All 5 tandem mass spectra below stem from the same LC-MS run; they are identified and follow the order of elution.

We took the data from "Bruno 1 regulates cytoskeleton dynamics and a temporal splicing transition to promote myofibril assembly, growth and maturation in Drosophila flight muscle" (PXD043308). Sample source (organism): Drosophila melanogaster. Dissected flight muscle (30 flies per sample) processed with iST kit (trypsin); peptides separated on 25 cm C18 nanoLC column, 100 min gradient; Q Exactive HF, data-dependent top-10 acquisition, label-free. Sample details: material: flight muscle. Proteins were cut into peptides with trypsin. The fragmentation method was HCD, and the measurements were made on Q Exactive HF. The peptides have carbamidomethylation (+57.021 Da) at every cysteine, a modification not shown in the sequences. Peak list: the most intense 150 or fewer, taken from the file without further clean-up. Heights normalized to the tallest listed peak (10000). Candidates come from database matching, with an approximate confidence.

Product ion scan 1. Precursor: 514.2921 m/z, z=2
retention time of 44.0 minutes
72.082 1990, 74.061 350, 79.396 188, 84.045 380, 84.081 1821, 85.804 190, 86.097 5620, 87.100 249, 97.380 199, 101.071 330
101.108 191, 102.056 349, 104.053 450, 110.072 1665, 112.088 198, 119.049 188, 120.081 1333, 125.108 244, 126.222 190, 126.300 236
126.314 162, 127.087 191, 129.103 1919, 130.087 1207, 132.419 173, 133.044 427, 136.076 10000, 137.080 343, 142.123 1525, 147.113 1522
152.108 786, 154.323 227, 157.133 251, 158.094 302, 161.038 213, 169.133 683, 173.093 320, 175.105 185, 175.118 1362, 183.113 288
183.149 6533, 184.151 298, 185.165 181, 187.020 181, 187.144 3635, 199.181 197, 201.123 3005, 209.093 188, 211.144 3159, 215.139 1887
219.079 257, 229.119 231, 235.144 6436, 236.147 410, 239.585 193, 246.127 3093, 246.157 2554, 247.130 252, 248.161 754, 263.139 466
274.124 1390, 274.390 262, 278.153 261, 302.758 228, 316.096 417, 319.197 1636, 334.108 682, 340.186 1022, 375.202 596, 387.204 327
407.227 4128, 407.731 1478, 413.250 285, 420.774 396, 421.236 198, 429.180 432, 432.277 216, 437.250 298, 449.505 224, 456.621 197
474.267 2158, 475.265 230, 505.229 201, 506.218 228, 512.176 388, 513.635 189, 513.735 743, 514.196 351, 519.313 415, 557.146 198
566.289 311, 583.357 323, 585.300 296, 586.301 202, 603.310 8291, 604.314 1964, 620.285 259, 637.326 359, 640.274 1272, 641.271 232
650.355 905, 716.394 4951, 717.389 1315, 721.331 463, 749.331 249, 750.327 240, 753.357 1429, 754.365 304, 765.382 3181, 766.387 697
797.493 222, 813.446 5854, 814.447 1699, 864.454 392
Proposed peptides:
#1 LTPLEVEAR - very strong, 99%
Molecular formula: C45H78N12O15
Calculated monoisotopic mass: 1026.5710 Da
Explained peaks: y1 +R 175.118 | y2 +A 246.157 | y3 +E 375.202 | y4 +V 474.267 | y5 +E 603.310 | y6 +L 716.394 | y7 +P 813.446 | y7++ 407.227 | b2 +LT 215.139 | y1-NH3 158.094 | y5-H2O 585.300 | a2 187.144 | internal PLE 340.186 | Imm-V 72.082 | Imm-T 74.061 | Imm-E-H2O 84.045 | Imm-L/I 86.097 | Imm-E 102.056 | Imm-R-NH3 112.088 | Imm-L/I isotope 87.100 | y7++ isotope 407.731 | y4 isotope 475.265 | y5-H2O isotope 586.301 | y5 isotope 604.314 | y7 isotope 814.447
Likely also present: YVDMSIATK, 2+, precursor 514.26. Ions: y1 147.113 | y2 248.161 | b2 263.139 | y3 319.197 | y5 519.313 | y6 650.355 | y7 765.382 | y8 864.454

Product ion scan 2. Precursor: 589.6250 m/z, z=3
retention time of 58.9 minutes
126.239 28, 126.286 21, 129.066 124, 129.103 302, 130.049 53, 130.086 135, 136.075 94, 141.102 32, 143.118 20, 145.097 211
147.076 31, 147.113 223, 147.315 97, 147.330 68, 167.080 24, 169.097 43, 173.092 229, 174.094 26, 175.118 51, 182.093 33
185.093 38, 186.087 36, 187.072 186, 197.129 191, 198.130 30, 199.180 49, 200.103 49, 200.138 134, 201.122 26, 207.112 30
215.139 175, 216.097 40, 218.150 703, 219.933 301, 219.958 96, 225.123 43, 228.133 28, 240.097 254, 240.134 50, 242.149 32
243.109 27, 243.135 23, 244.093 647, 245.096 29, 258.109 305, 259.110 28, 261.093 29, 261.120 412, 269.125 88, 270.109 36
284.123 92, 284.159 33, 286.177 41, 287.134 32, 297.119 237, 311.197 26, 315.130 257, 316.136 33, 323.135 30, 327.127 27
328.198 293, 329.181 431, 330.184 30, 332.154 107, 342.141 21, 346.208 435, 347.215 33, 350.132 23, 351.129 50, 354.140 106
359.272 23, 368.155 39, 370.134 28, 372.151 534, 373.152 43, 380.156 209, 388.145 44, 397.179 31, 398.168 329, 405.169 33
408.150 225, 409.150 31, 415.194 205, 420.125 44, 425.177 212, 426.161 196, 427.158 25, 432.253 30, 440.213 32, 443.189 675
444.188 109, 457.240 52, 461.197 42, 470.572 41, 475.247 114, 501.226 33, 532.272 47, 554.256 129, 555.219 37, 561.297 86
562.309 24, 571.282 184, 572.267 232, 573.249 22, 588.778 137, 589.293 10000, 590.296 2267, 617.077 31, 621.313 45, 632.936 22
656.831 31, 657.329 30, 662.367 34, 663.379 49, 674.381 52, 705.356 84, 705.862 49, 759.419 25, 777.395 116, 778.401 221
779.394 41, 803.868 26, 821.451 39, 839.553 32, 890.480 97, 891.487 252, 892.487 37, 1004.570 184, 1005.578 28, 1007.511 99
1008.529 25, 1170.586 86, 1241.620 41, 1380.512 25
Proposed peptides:
#1 EIDPAAYGEFLEERK - strong, 90%
Molecular formula: C79H119N19O27
Calculated monoisotopic mass: 1765.8523 Da
Explained peaks: y1 +K 147.113 | y3 +ER 432.253 | y4 +E 561.297 | y5 +L 674.381 | y6 +F 821.451 | y8 +GE 1007.511 | y9 +Y 1170.586 | y10 +A 1241.620 | y10++ 621.313 | y11++ +A 656.831 | y12++ +P 705.356 | y12+++ 470.572 | b2 +EI 243.135 | y1-H2O 129.103 | y1-NH3 130.086 | y5-NH3++ 329.181 | b2-H2O 225.123 | a2 215.139 | Imm-Y 136.075 | y11++ isotope 657.329 | y12++ isotope 705.862

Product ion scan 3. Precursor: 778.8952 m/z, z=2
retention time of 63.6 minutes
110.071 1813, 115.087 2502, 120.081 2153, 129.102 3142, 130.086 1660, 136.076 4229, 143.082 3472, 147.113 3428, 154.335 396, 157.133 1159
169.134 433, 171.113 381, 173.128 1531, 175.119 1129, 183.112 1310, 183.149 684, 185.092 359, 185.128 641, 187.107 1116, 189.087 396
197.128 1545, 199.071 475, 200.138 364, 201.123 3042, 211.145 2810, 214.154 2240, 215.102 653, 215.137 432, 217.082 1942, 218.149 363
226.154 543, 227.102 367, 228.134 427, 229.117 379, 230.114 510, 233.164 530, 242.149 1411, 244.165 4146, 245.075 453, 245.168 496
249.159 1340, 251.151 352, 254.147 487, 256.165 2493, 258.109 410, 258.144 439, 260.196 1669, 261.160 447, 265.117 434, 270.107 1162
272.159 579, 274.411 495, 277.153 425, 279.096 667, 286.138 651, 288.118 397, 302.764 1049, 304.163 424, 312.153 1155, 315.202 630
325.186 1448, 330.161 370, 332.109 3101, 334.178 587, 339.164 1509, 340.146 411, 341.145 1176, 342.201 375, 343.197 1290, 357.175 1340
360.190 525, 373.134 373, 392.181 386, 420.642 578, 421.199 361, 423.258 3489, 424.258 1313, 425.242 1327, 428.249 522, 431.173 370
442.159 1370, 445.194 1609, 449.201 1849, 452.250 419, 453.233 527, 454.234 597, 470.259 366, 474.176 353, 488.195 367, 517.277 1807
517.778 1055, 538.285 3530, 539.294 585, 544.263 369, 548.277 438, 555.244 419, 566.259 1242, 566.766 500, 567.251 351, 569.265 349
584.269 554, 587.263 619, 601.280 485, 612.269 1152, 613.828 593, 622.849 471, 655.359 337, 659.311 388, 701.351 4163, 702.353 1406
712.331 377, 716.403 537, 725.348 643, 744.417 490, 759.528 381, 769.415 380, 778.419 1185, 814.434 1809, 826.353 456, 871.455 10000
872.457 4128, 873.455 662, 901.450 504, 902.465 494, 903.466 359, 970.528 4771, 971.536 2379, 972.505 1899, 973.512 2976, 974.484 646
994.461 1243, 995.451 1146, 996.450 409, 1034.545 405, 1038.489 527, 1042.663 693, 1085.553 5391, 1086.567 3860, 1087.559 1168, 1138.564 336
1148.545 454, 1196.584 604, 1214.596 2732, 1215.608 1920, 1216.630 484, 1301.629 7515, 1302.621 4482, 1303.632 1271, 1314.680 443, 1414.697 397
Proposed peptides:
#1 AALSEDVGLYDYLK - very strong, 99%
Molecular formula: C71H109N15O24
Calculated monoisotopic mass: 1555.7770 Da
Explained peaks: y1 +K 147.113 | y2 +L 260.196 | y3 +Y 423.258 | y4 +D 538.285 | y5 +Y 701.351 | y6 +L 814.434 | y7 +G 871.455 | y8 +V 970.528 | y9 +D 1085.553 | y10 +E 1214.596 | y11 +S 1301.629 | y12 +L 1414.697 | b2 +AA 143.082 | b3 +L 256.165 | b4 +S 343.197 | b6 +ED 587.263 | y1-H2O 129.102 | y1-NH3 130.086 | y10-H2O 1196.584 | b4-H2O 325.186 | b5-H2O 454.234 | b8-H2O 725.348 | a2 115.087 | a4 315.202 | internal AL-CO 157.133 | internal GL 171.113 | internal LS-CO 173.128 | internal LS-H2O 183.112 | internal AL 185.128 | internal DV-CO 187.107 | internal SE-CO 189.087 | internal SE-H2O 199.071 | internal LS 201.123 | internal DV 215.102 | internal SE 217.082 | internal ED 245.075 | internal LY-CO 249.159 | internal ALS 272.159 | internal LY 277.153 | internal YD 279.096 | internal SED 332.109 | internal GLY 334.178 | internal LYD 392.181 | internal YDY 442.159 | internal LSED 445.194 | internal GLYD 449.201 | internal LYDY 555.244 | Imm-Y 136.076 | y3 isotope 424.258 | y5 isotope 702.353 | y7 isotope 872.457 | y7 2nd isotope 873.455 | y8 isotope 971.536 | y10 isotope 1215.608 | y11 isotope 1302.621 | y11 2nd isotope 1303.632

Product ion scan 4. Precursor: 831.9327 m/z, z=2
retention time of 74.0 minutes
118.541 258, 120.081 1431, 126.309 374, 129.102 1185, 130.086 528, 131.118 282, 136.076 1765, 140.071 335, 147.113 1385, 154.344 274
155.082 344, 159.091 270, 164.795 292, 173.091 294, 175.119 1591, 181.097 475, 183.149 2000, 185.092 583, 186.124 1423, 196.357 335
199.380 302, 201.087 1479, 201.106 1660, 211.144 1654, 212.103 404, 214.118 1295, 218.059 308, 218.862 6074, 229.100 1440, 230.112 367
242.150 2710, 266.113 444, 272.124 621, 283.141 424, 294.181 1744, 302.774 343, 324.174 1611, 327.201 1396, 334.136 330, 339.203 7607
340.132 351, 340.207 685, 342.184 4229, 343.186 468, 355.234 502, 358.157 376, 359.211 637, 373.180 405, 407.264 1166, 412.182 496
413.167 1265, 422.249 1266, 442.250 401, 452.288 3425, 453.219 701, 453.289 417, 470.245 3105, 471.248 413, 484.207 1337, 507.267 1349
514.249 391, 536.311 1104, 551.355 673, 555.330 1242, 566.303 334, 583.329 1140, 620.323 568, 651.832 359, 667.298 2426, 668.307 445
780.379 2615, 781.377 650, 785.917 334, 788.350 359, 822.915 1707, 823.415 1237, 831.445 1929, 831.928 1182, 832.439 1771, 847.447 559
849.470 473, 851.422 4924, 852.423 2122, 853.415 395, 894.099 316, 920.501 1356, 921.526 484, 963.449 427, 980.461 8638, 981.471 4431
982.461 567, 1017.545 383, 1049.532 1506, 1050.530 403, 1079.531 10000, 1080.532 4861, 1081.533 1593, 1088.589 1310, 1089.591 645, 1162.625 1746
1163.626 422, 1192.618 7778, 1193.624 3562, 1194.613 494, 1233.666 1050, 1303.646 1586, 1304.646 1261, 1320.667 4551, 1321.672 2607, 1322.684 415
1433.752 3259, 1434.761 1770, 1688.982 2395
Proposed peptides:
#1 QTAEALEAEAIEIFK - very strong, 99%
Molecular formula: C74H119N17O26
Calculated monoisotopic mass: 1661.8512 Da
Explained peaks: y1 +K 147.113 | y2 +F 294.181 | y3 +I 407.264 | y4 +E 536.311 | y7 +EAI 849.470 | y8 +A 920.501 | y9 +E 1049.532 | y10 +L 1162.625 | y11 +A 1233.666 | y13 +AE 1433.752 | b2 +QT 230.112 | y1-H2O 129.102 | y1-NH3 130.086 | b2-H2O 212.103 | b3-H2O 283.141 | b4-H2O 412.182 | b4-NH3 413.167 | b5-NH3 484.207 | precursor-H2O++ 822.915 | precursor++ 831.928 | Imm-F 120.081 | precursor-H2O++ isotope 823.415 | y9 isotope 1050.530 | y10 isotope 1163.626 | y13 isotope 1434.761
Likely also present: MPLQLVEALCGFQR, 2+, precursor 831.43. Ions: y1 175.119 | b2 229.100 | b3 342.184 | b4 470.245 | y4 507.267 | b5 583.329 | y5 667.298 | y6 780.379 | y7 851.422 | y8 980.461 | y9 1079.531 | y10 1192.618 | y11 1320.667

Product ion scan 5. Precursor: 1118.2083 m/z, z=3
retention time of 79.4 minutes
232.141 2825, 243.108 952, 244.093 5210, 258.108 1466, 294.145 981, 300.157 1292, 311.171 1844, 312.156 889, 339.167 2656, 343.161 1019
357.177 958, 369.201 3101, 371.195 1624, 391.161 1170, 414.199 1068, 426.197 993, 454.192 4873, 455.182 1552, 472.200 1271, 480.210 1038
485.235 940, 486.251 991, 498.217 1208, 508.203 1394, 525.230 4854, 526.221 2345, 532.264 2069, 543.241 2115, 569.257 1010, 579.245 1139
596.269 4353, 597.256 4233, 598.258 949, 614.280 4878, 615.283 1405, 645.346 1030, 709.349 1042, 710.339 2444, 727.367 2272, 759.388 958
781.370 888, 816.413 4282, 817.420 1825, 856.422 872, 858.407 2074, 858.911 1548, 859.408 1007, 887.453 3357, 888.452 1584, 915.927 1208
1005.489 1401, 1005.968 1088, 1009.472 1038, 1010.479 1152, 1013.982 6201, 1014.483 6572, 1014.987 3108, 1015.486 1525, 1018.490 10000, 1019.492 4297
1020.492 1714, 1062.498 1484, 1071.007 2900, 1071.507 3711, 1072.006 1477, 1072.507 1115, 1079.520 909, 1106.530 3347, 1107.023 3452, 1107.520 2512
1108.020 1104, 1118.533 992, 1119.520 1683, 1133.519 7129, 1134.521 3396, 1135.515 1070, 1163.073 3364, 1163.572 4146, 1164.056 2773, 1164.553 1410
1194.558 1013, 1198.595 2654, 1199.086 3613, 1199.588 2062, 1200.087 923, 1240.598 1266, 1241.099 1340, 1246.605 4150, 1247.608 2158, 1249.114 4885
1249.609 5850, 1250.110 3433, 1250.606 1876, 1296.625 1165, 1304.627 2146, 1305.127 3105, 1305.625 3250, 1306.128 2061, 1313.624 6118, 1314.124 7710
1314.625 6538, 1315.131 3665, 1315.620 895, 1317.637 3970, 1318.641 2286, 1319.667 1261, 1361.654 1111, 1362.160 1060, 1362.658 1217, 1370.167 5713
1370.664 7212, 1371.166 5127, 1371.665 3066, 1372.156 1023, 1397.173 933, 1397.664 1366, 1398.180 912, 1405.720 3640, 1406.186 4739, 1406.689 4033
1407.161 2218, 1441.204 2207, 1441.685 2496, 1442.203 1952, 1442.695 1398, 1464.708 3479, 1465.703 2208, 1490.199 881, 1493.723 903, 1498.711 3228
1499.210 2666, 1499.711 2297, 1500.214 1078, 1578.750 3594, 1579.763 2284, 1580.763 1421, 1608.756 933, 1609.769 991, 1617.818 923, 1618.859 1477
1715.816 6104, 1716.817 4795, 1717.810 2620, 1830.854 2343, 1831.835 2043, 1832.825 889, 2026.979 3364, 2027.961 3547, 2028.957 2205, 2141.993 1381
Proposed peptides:
#1 ENLDAAIETALANPVDHNFAIDMAGNLYHGR - very strong, 99%
Molecular formula: C145H222N42O48S
Calculated monoisotopic mass: 3351.5942 Da
Explained peaks: y2 +GR 232.141 | y3 +H 369.201 | y4 +Y 532.264 | y5 +L 645.346 | y6 +N 759.388 | y7 +G 816.413 | y8 +A 887.453 | y9 +M 1018.490 | y10 +D 1133.519 | y11 +I 1246.605 | y12 +A 1317.637 | y13 +F 1464.708 | y14 +N 1578.750 | y15 +H 1715.816 | y15++ 858.407 | y16 +D 1830.854 | y16++ 915.927 | y18 +PV 2026.979 | y18++ 1013.982 | y19++ +N 1071.007 | y20++ +A 1106.530 | y21++ +L 1163.073 | y22++ +A 1198.595 | y23++ +T 1249.114 | y24++ +E 1313.624 | y25++ +I 1370.167 | y27++ +AA 1441.204 | y28++ +D 1498.711 | b2 +EN 244.093 | b3 +L 357.177 | b4 +D 472.200 | b5 +A 543.241 | b6 +A 614.280 | b7 +I 727.367 | y14-NH3++ 781.370 | y19-NH3++ 1062.498 | y23-NH3++ 1240.598 | y24-H2O++ 1304.627 | y25-NH3++ 1361.654 | y26-NH3++ 1397.173 | y28-NH3++ 1490.199 | b3-H2O 339.167 | b4-H2O 454.192 | b4-NH3 455.182 | b5-H2O 525.230 | b5-NH3 526.221 | b6-H2O 596.269 | b6-NH3 597.256 | b7-H2O 709.349 | b7-NH3 710.339 | b10-H2O 1010.479 | b14-H2O 1405.720 | b19-H2O++ 1009.472 | internal AGN 243.108 | internal DAA 258.108 | internal LDA 300.157 | internal NPV 311.171 | internal PVD 312.156 | internal NLD 343.161 | internal LDAA 371.195 | internal NLDA 414.199 | internal NPVD 426.197 | b6-NH3 isotope 598.258 | b6 isotope 615.283 | y7 isotope 817.420 | y15++ isotope 858.911 | y15++ 2nd isotope 859.408 | y8 isotope 888.452 | y18++ isotope 1014.483 | y18++ 2nd isotope 1014.987 | y18++ 3rd isotope 1015.486 | y9 isotope 1019.492 | y9 2nd isotope 1020.492 | y19++ isotope 1071.507 | y19++ 2nd isotope 1072.006 | y19++ 3rd isotope 1072.507 | y20++ isotope 1107.023 | y20++ 2nd isotope 1107.520 | y20++ 3rd isotope 1108.020 | y10 isotope 1134.521 | y10 2nd isotope 1135.515 | y21++ isotope 1163.572 | y22++ isotope 1199.086 | y22++ 2nd isotope 1199.588 | y22++ 3rd isotope 1200.087 | y23-NH3++ isotope 1241.099 | y11 isotope 1247.608 | y23++ isotope 1249.609 | y23++ 2nd isotope 1250.110 | y23++ 3rd isotope 1250.606 | y24-H2O++ isotope 1305.127 | y24-H2O++ 2nd isotope 1305.625 | y24-H2O++ 3rd isotope 1306.128 | y24++ isotope 1314.124 | y24++ 2nd isotope 1314.625 | y24++ 3rd isotope 1315.131 | y12 isotope 1318.641 | y25-NH3++ isotope 1362.160 | y25-NH3++ 2nd isotope 1362.658 | y25++ isotope 1370.664 | y25++ 2nd isotope 1371.166 | y25++ 3rd isotope 1371.665 | y26-NH3++ isotope 1397.664 | y13 isotope 1465.703 | y28++ isotope 1499.210 | y28++ 2nd isotope 1499.711 | y28++ 3rd isotope 1500.214 | y14 isotope 1579.763 | y14 2nd isotope 1580.763 | y15 isotope 1716.817 | y15 2nd isotope 1717.810